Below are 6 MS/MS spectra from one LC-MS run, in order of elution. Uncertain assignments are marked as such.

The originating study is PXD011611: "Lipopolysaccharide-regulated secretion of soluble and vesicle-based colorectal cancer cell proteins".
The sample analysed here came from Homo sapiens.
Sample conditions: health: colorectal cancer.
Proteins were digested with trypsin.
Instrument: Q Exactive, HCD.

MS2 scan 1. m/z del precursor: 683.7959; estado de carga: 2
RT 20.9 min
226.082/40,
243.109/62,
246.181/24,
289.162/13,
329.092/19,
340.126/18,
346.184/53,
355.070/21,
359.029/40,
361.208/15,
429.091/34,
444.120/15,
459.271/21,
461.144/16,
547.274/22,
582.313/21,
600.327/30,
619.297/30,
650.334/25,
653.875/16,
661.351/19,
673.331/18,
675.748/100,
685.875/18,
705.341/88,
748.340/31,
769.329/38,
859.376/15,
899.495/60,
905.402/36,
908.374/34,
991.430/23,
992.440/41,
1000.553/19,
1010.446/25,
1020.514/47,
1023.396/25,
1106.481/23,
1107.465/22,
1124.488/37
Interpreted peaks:
ion	m/z
y2+	246.18
y3+	361.21
y5+	547.27
y7+	705.34
y9+	1010.45
y10+	1124.49
b2+	243.11
y8-H2O+	905.40
y9-H2O+	992.44
y10-H2O+	1106.48
y10-NH3+	1107.47
b2-NH3+	226.08
b3-NH3+	340.13
Likeliest peptide: NQNSW[Dioxidation]GTGEDVK
Chance of being right: 90%
Also possible: none in contention
Modified residues: dioxidation on W5
Molecular formula: C55H83N17O24
Error: -1.8 ppm
Backbone bonds with an ion: 6 of 11
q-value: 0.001
Species: Homo sapiens
Neutral mass: 1365.577 Da

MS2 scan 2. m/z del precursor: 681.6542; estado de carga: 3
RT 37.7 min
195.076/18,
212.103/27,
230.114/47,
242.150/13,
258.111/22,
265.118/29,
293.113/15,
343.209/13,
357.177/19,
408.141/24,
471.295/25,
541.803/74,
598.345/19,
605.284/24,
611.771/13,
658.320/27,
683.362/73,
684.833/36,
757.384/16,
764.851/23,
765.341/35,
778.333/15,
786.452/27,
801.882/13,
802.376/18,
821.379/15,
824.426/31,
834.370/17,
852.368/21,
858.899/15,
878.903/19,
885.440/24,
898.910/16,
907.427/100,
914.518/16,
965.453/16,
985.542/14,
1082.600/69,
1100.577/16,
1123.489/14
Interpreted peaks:
ion	m/z
y9+	1100.58
y13++	801.88
y14++	858.90
y15++	907.43
y15+++	605.28
b2+	230.11
y15-NH3++	898.91
b2-H2O+	212.10
Likeliest peptide: TQPNLDNC[Carbamidomethyl]PFHD[Dehydrated]QPHLK
Chance of being right: 30%
Also possible: none in contention
Neutral mass: 2041.941 Da

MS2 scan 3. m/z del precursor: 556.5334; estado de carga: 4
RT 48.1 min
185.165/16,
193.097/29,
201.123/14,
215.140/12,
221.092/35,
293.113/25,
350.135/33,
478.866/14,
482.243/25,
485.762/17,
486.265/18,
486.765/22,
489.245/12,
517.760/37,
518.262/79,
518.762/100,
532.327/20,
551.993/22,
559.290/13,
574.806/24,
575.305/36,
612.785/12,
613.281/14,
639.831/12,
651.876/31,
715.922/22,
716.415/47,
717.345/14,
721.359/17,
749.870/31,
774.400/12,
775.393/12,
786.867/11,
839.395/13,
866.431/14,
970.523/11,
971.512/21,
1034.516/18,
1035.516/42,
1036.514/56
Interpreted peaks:
ion	m/z
y4+	532.33
y6+	716.42
y19-NH3++	1034.52
Likeliest peptide: HVTDYKTSESTGSLPSPFLR as its M+1 isotope
Chance of being right: 55%
Also possible: none in contention
Neutral mass: 2222.104 Da (M+1 peak)

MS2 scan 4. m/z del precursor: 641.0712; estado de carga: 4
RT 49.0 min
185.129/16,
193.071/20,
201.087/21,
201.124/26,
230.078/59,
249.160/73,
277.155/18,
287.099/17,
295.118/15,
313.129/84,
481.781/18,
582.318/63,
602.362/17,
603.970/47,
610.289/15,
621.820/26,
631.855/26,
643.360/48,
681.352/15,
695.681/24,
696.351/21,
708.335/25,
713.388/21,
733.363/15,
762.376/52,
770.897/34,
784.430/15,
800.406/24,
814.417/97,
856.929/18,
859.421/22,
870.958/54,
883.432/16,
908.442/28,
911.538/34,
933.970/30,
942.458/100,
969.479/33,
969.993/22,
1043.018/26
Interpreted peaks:
ion	m/z
y16++	883.43
y17++	933.97
y18++	969.48
y19++	1043.02
y19+++	695.68
y21+++	762.38
b2+	277.16
a2+	249.16
Likeliest peptide: YLAEFATGN[Deamidated]DRKEAAENSLVAYK
Chance of being right: 15%
Also possible: YLAEFATGNDRKEAAEN[Deamidated]SLVAYK [10%]; YLAEFATGNDR[Deamidated]KEAAENSLVAYK [5%]
The fragments leave the site open.
Neutral mass: 2560.256 Da

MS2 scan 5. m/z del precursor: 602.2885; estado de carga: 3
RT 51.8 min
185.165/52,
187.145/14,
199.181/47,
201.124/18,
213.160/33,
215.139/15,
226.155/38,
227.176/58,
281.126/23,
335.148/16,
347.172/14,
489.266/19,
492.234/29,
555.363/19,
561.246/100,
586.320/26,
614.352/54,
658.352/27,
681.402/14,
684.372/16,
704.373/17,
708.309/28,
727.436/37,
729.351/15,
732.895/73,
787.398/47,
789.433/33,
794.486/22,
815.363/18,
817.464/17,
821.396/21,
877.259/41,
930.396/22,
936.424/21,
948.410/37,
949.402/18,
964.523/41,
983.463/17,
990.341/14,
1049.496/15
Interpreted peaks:
ion	m/z
y2+	335.15
y4+	561.25
y4++	281.13
y5+	708.31
y6+	821.40
y7+	936.42
y8+	1049.50
b8+	983.46
b8++	492.23
b13++	815.36
Likeliest peptide: M[Oxidation]QLTHQLDLFPEC[Carbamidomethyl]R as its M+1 isotope
Chance of being right: 95%
Also possible: none in contention
Modified residues: oxidation on M1 and carbamidomethylation on C13
Molecular formula: C77H122N22O24S2
Backbone bonds with an ion: 7 of 13
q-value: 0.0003
Species: Homo sapiens
Neutral mass: 1803.844 Da (M+1 peak)

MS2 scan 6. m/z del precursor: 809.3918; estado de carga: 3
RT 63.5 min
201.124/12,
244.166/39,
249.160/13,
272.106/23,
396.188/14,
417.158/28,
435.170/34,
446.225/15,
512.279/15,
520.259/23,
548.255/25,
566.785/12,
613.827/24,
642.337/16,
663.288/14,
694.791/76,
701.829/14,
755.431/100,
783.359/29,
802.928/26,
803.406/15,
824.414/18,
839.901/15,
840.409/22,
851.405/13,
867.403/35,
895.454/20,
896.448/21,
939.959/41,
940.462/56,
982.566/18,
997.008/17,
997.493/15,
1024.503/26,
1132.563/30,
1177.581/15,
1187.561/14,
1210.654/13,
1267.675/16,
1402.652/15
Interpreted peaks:
ion	m/z
y7+	824.41
y8+	895.45
y10+	1187.56
y13++	783.36
y14++	839.90
y15++	896.45
y16++	939.96
b2+	272.11
b3+	435.17
b4+	548.26
b8+	1024.50
b11+	1402.65
b11++	701.83
b3-H2O+	417.16
a4+	520.26
y14++ iso1	840.41
y16++ iso1	940.46
Likeliest peptide: C[Pyro-carbamidomethyl]KYISLIYTNYEAGKDDYVK
Chance of being right: 75%
Also possible: none in contention
Neutral mass: 2425.154 Da